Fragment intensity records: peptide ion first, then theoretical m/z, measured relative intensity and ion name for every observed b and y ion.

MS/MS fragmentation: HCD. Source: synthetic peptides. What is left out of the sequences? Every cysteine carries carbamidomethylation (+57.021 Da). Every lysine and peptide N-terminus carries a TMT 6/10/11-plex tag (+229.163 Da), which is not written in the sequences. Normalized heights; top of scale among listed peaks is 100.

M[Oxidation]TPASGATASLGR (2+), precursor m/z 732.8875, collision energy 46
175.119 Th, 81 y1
232.140 Th, 24 y2
345.224 Th, 20 y3
377.206 Th, 27 b1
432.257 Th, 17 y4
478.253 Th, 11 b2
503.294 Th, 23 y5
604.341 Th, 9 y6
646.343 Th, 5 b4
675.378 Th, 5 y7
732.400 Th, 21 y8
790.397 Th, 6 b6
819.432 Th, 11 y9
861.434 Th, 3 b7
890.469 Th, 10 y10
987.522 Th, 100 y11
1088.569 Th, 11 y12

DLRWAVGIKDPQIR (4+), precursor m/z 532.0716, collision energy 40
175.119 Th, 17 y1
288.203 Th, 2 y2
307.695 Th, 10 b3^2+
345.197 Th, 37 b1
436.253 Th, 3 b5^2+
458.281 Th, 4 b2
485.787 Th, 2 b6^2+
499.982 Th, 3 b9^3+
513.314 Th, 100 y4
538.324 Th, 87 b10^3+
549.845 Th, 1 y7^2+
570.675 Th, 1 b11^3+
570.840 Th, 1 b8^2+
578.356 Th, 7 y8^2+
594.363 Th, 19 y13^3+
613.361 Th, 5 b12^3+
627.890 Th, 6 y9^2+
651.056 Th, 2 b13^3+
663.409 Th, 4 y10^2+
756.448 Th, 3 y11^2+

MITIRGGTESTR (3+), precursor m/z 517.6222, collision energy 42
175.119 Th, 100 y1
276.167 Th, 7 y2
361.211 Th, 68 b1
363.199 Th, 48 y3
422.767 Th, 20 b5^2+
432.220 Th, 5 y8^2+
474.295 Th, 70 b2
479.789 Th, 3 b7^2+
488.762 Th, 6 y9^2+
492.241 Th, 17 y4
530.313 Th, 23 b8^2+
539.286 Th, 10 y10^2+
575.342 Th, 85 b3
593.289 Th, 8 y5
594.834 Th, 42 b9^2+
595.828 Th, 28 y11^2+
638.350 Th, 17 b10^2+
650.310 Th, 18 y6
688.427 Th, 16 b4
688.874 Th, 20 b11^2+
707.332 Th, 86 y7

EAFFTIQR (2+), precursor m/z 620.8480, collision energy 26
175.119 Th, 100 y1
303.178 Th, 7 y2
359.213 Th, 63 b1
416.262 Th, 4 y3
430.250 Th, 28 b2
517.309 Th, 9 y4
577.318 Th, 30 b3
664.378 Th, 16 y5
724.387 Th, 38 b4
811.446 Th, 22 y6
825.434 Th, 73 b5
882.483 Th, 59 y7
938.518 Th, 60 b6
1066.577 Th, 67 b7

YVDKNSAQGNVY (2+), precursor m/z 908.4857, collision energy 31
393.234 Th, 7 b1
492.302 Th, 5 b2
583.335 Th, 7 b6^2+
607.329 Th, 20 b3
618.853 Th, 11 b7^2+
682.882 Th, 24 b8^2+
711.393 Th, 17 b9^2+
768.415 Th, 100 b10^2+
817.949 Th, 40 b11^2+
964.587 Th, 2 b4
1078.630 Th, 3 b5
1165.662 Th, 2 b6
1209.642 Th, 9 y9
1236.699 Th, 3 b7
1324.669 Th, 3 y10
1364.757 Th, 3 b8
1421.779 Th, 1 b9
1423.738 Th, 3 y11

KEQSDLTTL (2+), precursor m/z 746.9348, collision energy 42
132.102 Th, 2 y1
233.150 Th, 6 y2
466.284 Th, 4 b4^2+
523.798 Th, 100 b5^2+
580.340 Th, 9 b6^2+
587.428 Th, 3 b1
630.864 Th, 4 b7^2+
716.471 Th, 2 b2
1046.588 Th, 6 b5